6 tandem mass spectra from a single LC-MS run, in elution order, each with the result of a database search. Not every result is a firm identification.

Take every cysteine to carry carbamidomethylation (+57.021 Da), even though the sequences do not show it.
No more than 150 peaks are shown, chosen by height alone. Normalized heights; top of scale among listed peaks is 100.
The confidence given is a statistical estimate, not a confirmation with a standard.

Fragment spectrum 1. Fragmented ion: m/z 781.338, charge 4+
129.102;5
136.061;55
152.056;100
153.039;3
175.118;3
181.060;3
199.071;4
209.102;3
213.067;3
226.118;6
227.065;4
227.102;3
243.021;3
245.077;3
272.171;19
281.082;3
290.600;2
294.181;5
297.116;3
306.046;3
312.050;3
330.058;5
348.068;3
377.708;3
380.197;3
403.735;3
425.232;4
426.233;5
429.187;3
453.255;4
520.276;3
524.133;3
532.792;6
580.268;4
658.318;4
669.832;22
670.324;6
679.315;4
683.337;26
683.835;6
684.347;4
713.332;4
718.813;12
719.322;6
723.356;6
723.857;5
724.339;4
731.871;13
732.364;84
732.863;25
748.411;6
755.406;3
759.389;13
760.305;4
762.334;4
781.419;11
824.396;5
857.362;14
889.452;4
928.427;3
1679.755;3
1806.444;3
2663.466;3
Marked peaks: no ion series assigned
Candidate peptides: unassigned
Measured neutral mass: 3121.323 Da

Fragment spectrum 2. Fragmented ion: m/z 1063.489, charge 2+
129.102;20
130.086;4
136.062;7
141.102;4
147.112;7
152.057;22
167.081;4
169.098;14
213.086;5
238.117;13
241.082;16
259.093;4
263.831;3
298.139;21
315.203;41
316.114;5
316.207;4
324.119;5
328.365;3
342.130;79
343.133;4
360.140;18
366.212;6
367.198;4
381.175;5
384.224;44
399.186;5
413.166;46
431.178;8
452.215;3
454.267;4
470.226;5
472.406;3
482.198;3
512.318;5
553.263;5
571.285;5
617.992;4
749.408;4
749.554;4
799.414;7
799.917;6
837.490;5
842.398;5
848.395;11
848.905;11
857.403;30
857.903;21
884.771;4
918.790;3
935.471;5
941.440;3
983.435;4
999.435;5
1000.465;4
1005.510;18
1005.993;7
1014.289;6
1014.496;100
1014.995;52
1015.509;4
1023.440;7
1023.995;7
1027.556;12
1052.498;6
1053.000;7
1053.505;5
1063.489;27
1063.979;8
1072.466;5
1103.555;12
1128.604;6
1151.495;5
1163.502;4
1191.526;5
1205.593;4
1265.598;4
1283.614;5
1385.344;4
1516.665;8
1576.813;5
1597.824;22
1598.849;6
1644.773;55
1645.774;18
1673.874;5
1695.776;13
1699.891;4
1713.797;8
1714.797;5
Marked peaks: no ion series assigned
Candidate peptides: no confident match
Measured neutral mass: 2124.963 Da

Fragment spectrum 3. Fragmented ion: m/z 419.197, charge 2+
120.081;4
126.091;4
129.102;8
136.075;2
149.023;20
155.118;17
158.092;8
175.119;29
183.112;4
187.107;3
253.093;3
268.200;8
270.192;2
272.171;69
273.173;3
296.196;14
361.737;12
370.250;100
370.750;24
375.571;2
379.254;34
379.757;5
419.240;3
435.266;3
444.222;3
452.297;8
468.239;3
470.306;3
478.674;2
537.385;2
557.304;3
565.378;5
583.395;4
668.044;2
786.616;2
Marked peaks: y(1)-NH3 = 158.092 | y(1) = 175.119 | b(2)-H3PO4 = 183.112 | a(2) = 253.093 | y(2) = 272.171 | y(2) iso1 = 273.173 | b(3)-H3PO4 = 296.196 | y(4) = 444.222 | b(5)-H3PO4 = 468.239 | y(5) = 557.304
Candidate peptides:
#1 S[Phospho]LLGDPR: likely, 80%
#2 other: long shot, 20%
Measured neutral mass: 836.379 Da

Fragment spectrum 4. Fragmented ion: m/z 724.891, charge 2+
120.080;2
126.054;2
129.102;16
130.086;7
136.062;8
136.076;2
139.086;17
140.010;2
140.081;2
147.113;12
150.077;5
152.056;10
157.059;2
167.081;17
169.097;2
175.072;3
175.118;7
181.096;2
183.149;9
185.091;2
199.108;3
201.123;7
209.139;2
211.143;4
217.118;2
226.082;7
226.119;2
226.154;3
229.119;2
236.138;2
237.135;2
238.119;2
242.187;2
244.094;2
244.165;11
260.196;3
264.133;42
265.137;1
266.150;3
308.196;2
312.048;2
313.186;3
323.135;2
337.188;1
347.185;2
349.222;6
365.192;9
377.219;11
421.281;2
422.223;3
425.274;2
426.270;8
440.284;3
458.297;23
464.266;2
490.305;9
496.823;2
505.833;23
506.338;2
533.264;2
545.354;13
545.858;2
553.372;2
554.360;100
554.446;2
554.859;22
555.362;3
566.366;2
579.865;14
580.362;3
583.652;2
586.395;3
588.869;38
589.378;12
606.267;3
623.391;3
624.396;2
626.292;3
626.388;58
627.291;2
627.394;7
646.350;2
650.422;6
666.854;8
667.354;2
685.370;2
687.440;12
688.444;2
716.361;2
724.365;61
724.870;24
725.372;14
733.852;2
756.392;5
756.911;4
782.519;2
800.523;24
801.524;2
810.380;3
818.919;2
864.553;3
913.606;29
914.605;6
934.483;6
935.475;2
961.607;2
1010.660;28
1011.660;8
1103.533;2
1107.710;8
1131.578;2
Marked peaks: y(1)-H2O = 129.102 | y(1)-NH3 = 130.086 | y(1) = 147.113 | b(2)-H2O = 157.059 | b(2) = 175.072 | internal PT-H2O = 181.096 | internal PI-CO = 183.149 | internal PT = 199.108 | internal PI = 211.143 | internal KP = 226.154 | y(2)-H2O = 242.187 | b(3)-H3PO4 = 244.094 | y(2) = 260.196 | internal PPI = 308.196 | internal PPIL = 421.281 | internal PILT = 425.274 | y(4)-H2O = 440.284 | y(4) = 458.297 | y(9)-H2O++ = 496.823 | y(9)++ = 505.833 | y(9)++ iso1 = 506.338 | y(10)-H2O++ = 545.354 | y(10)-H2O++ iso1 = 545.858 | internal PILTK = 553.372 | y(10)++ = 554.360 | y(10)++ iso1 = 554.859 | y(10)++ iso2 = 555.362 | y(5) = 586.395 | y(11)-H3PO4++ = 588.869 | internal PPILTK = 650.422 | y(6) = 687.440 | y(6) iso1 = 688.444 | y(7)-H2O = 782.519 | y(7) = 800.523 | y(7) iso1 = 801.524 | y(8) = 913.606 | y(8) iso1 = 914.605 | y(9) = 1010.660 | y(9) iso1 = 1011.660 | y(10) = 1107.710
Candidate peptides:
#1 SSS[Phospho]PPILTKPTLK: near certain, 98%
Calculated mass: 1447.7687 Da
Explained intensity: 48%
Backbone bonds with an ion: 10 of 12
Protein: Histone acetyltransferase KAT6A (KAT6A, Q92794)
Measured neutral mass: 1447.767 Da

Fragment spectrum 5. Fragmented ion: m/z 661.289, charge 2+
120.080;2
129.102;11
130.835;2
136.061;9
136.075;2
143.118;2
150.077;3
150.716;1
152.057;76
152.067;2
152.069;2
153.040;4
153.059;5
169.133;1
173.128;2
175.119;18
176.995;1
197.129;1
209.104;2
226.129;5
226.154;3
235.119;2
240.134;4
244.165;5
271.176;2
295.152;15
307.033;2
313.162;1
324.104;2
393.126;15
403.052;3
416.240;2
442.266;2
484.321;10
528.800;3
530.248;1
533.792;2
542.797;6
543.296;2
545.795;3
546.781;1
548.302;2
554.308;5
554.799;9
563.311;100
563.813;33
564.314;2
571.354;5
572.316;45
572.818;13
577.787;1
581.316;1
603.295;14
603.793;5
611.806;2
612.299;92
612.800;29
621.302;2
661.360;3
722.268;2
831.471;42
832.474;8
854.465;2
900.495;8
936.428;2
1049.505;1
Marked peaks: imm Y = 136.075 | y(1) = 175.119 | b(2)-H3PO4 = 226.129 | y(2)-NH3 = 271.176 | b(2) = 324.104 | b(3)-H3PO4 = 393.126 | y(7)++ = 416.240 | y(4) = 484.321 | y(9)-H3PO4++ = 528.800 | y(5) = 571.354 | y(9)++ = 577.787 | prec-H3PO4++ = 612.299 | prec-H3PO4++ iso1 = 612.800 | y(7) = 831.471 | y(7) iso1 = 832.474 | y(8)-H3PO4 = 900.495
Candidate peptides:
#1 S[Phospho]RS[Phospho]PYSPVLR: near certain, 99%
Calculated mass: 1320.5629 Da
Explained intensity: 37%
Backbone bonds with an ion: 6 of 9
Protein: Cyclin-dependent kinase 13 (CDK13, Q14004)
Measured neutral mass: 1320.563 Da

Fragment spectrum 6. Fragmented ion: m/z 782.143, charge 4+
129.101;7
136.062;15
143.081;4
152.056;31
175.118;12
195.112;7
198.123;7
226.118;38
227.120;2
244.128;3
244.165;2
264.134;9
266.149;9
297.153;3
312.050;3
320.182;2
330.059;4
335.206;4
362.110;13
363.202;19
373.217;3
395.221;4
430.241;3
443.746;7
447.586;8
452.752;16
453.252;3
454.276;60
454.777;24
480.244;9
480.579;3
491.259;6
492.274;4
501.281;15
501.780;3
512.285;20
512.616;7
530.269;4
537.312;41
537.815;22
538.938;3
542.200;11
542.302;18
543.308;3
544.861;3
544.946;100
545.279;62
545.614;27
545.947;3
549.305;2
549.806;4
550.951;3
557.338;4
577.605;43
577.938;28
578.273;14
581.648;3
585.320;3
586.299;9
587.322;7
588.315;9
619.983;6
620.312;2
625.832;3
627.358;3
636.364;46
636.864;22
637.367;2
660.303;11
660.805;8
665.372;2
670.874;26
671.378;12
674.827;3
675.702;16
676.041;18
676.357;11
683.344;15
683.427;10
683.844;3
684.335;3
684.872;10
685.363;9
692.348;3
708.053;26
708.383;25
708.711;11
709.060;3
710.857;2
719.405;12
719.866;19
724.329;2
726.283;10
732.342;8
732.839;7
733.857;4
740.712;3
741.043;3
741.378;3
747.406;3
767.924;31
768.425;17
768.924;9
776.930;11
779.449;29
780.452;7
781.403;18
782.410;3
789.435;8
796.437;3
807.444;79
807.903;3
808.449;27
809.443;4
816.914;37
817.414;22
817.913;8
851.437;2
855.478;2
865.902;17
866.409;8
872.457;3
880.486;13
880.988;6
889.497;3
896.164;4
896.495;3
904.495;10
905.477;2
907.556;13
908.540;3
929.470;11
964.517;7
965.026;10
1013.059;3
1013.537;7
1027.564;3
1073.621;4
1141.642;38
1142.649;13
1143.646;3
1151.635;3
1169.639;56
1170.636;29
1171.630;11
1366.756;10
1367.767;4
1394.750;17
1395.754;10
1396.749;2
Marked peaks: no ion series assigned
Candidate peptides: no reliable match
Measured neutral mass: 3124.543 Da

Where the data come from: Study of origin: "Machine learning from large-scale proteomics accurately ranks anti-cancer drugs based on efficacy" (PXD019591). Organism: Homo sapiens. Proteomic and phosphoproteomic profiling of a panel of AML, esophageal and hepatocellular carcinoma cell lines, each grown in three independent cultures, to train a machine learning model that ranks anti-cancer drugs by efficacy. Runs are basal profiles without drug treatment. Conditions of this sample: material: cancer cell line. Digested with trypsin. Fragment spectra were generated by HCD and measured on Q Exactive Plus.